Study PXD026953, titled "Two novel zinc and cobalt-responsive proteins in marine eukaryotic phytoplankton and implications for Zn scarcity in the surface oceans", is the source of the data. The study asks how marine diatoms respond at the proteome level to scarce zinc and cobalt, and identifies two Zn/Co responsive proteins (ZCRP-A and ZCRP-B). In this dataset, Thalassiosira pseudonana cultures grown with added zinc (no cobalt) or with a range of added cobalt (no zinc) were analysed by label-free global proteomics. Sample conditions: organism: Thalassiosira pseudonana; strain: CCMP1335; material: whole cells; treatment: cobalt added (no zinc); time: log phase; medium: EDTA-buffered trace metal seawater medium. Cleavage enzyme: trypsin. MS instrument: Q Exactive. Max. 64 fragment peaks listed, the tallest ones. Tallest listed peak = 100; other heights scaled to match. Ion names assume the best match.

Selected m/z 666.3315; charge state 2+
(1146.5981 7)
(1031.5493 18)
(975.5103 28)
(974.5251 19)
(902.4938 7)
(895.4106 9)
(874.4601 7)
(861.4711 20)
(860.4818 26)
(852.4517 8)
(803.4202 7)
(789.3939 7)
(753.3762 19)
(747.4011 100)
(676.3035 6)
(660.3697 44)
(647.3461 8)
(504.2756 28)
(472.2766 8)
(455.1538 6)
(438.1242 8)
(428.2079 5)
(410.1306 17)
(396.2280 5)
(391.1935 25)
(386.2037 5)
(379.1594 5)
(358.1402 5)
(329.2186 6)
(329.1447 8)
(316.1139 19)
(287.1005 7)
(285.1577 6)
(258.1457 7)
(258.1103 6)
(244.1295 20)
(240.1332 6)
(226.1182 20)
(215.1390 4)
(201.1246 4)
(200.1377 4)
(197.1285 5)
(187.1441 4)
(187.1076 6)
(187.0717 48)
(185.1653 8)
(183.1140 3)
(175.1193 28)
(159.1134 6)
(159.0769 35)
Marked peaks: 159.08 a2; 175.12 y1; 183.11 LS-H2O internal; 187.07 b2; 201.12 LS internal; 226.12 SGV-H2O internal; 240.13 LSG-H2O internal; 244.13 SGV internal; 258.15 LSG internal; 285.16 GNL internal; 358.14 b4; 391.19 y3; 455.15 b5-NH3; 504.28 y4; 660.37 y6; 747.40 y7; 860.48 y8; 974.53 y9; 1031.55 y10
Top hit: DANGNLSGVISER (0.99)
Theoretical neutral mass: 1330.6477 Da; Mass error: +0.6 ppm; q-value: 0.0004; From protein: CBS domain-containing protein (THAPSDRAFT_22592, B8C208); Residues: 84-96; Observed mass: 1330.648 Da; Order not fixed by the main ion series: D1-A2, G8-V9, S11-E12